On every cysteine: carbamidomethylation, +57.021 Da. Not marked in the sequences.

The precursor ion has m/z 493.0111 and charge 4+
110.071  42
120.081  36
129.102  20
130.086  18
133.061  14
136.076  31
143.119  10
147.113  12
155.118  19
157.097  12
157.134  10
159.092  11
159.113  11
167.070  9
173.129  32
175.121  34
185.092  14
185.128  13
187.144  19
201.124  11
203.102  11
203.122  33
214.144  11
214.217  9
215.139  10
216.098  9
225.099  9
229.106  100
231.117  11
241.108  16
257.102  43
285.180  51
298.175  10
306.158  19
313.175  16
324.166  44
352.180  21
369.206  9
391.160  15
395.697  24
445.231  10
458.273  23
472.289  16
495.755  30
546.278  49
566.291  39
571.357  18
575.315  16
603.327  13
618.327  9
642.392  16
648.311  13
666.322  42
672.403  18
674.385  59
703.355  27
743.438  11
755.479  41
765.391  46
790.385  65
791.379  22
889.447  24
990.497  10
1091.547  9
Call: SVHPSTGVITTVSHYLDR, probability 99%
Modifications: none
Backbone bonds with an ion: 10 of 17
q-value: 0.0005
Protein: Desmocollin-3 (DSC3, Q14574)
Residues: 296-313
Species: Homo sapiens
Specificity: one end was not made by the enzyme
Order taken from the database: S1-H3, P4-G7, Y15-D17
Matched peaks: 110.071 -> immonium H | 129.102 -> GV-CO internal | 136.076 -> immonium Y | 157.097 -> GV internal | 159.113 -> a2 | 173.129 -> TV-CO internal | 175.121 -> y1 | 185.092 -> PS internal | 187.144 -> IT-CO internal | 201.124 -> TV internal | 203.102 -> TT internal | 215.139 -> IT internal | 225.099 -> SH internal | 306.158 -> b3-H2O | 324.166 -> b3 | 352.180 -> y5++ | 395.697 -> y6++ | 445.231 -> y7++ | 495.755 -> y8++ | 546.278 -> y9++ | 566.291 -> y4 | 648.311 -> b7-H2O | 666.322 -> b7 | 703.355 -> y5 | 765.391 -> b8 | 790.385 -> y6 | 889.447 -> y7 | 990.497 -> y8 | 1091.547 -> y9

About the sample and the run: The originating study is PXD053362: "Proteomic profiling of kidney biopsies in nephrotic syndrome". This sample is of Homo sapiens origin. Conditions of this sample: material: laser-microdissected kidney biopsy tissue (FFPE); clinical group: idiopathic nephrotic syndrome. Digestion enzyme: trypsin. Acquisition: HCD on Orbitrap Exploris 480.